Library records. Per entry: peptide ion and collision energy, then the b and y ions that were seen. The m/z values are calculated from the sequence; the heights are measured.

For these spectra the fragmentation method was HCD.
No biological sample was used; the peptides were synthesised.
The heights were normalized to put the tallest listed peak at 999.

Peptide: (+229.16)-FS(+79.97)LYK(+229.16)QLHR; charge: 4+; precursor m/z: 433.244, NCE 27
156.593 30 y2²⁺
175.119 130 y1
213.135 40 y3²⁺
277.164 40 y4²⁺
304.198 60 y5³⁺
312.178 340 y2
358.552 80 y6³⁺
377.239 40 b1
396.247 30 y7³⁺
425.262 360 y3
455.793 999 y5²⁺
537.325 240 y6²⁺
544.237 40 b2
553.320 330 y4
589.325 110 b5²⁺
653.354 50 b6²⁺
657.321 60 b3

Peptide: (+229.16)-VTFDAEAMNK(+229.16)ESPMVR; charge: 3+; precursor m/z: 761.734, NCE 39
175.119 999 y1
203.118 40 y3²⁺
274.187 50 y2
329.239 649 b1
405.228 40 y3
430.286 480 b2
502.281 350 y4
577.355 130 b3
589.313 490 y5
595.332 60 y8²⁺
692.382 939 b4
696.370 130 y10²⁺
718.355 150 y6
763.419 390 b5
783.424 100 b10²⁺
796.410 130 y12²⁺
847.945 130 b11²⁺
891.461 100 b12²⁺
892.461 500 b6
927.458 60 y14²⁺
963.498 230 b7
977.982 80 y15²⁺
1075.613 70 y7
1094.539 90 b8
1189.656 130 y8
1391.734 110 y10
1520.776 80 y11

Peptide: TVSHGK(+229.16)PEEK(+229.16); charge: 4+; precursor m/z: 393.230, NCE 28
201.123 110 b2
241.622 10 b5²⁺
280.503 30 b6³⁺
312.854 10 b7³⁺
355.868 30 b8³⁺
366.210 430 y4²⁺
376.276 480 y1
398.882 10 b9³⁺
420.250 480 b6²⁺
428.255 230 y7³⁺
457.266 999 y8³⁺
468.777 40 b7²⁺
482.236 20 b5
490.289 390 y9³⁺
505.318 340 y2
533.298 130 b8²⁺
544.839 70 y5²⁺
573.350 509 y6²⁺
634.361 140 y3
641.880 20 y7²⁺
731.414 300 y4

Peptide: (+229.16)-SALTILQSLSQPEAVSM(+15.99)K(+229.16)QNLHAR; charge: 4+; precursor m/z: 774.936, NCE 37
175.119 130 y1
246.156 50 y2
317.202 20 b1
383.215 60 y3
388.239 50 b2
496.299 30 y4
501.323 160 b3
548.333 30 y7²⁺
575.980 40 y13³⁺
602.371 719 b4
610.342 40 y5
621.851 10 y8²⁺
665.367 80 y9²⁺
714.901 30 y10²⁺
715.455 999 b5
750.419 100 y11²⁺
814.941 50 y12²⁺
828.539 509 b6
832.458 340 y20³⁺
863.467 669 y13²⁺
927.496 80 y14²⁺
956.598 140 b7
971.012 210 y15²⁺
1027.554 60 y16²⁺
1043.630 100 b8
1071.070 100 y17²⁺
1135.100 40 y18²⁺
1243.746 30 b10
1329.726 20 y9